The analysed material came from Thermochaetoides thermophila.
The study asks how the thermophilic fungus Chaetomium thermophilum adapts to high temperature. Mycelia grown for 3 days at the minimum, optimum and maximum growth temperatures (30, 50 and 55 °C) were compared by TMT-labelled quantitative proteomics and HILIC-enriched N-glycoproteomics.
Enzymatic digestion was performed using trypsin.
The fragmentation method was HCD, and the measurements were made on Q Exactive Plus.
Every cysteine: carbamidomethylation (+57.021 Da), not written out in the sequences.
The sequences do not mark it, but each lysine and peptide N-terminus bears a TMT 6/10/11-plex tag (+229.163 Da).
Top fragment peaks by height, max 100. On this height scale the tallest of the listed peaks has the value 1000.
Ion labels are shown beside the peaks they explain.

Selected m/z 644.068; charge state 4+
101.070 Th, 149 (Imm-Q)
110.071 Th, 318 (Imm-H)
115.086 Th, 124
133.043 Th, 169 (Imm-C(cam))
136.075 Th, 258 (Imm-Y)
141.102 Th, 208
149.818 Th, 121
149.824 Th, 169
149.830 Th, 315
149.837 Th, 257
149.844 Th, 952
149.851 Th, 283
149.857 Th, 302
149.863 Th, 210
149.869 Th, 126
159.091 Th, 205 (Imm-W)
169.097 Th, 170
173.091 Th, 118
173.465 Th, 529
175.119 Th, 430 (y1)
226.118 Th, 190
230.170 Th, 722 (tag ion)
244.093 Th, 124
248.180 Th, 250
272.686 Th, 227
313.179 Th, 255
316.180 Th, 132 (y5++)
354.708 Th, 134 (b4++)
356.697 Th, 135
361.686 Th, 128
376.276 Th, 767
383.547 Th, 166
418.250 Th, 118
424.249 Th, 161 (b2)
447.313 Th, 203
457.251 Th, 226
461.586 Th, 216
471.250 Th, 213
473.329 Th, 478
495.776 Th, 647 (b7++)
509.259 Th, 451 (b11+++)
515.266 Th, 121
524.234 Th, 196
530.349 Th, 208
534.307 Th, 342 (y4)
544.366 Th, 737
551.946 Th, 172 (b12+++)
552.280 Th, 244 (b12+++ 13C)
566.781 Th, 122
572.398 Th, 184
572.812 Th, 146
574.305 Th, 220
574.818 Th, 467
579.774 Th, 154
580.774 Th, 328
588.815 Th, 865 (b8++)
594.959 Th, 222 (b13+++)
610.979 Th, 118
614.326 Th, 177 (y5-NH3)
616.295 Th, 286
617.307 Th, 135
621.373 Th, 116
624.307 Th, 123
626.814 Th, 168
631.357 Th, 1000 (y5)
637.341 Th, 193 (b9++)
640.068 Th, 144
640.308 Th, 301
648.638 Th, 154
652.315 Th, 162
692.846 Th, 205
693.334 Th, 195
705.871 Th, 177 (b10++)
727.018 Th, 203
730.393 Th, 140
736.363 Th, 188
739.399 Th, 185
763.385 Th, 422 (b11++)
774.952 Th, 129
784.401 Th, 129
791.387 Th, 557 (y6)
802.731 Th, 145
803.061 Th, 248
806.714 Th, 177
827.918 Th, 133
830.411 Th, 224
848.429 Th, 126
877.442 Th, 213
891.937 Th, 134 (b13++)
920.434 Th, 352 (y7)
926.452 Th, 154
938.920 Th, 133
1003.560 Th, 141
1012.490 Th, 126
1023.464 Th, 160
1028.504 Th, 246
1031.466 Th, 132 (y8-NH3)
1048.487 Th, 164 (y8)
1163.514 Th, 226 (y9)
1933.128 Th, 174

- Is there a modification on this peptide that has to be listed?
  Nope.

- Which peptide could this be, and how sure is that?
  HGQRPANWPHDQECPPVYR
Confidence: 0.99

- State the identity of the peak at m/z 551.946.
  What appears at m/z 551.946 is b12+++, namely the first 12 residues (HGQRPANWPHDQ), charge 3+.

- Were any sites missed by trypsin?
  Count: 0.

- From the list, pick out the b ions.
  b2, b4, b7, b8, b9, b10, b11, b12 and b13.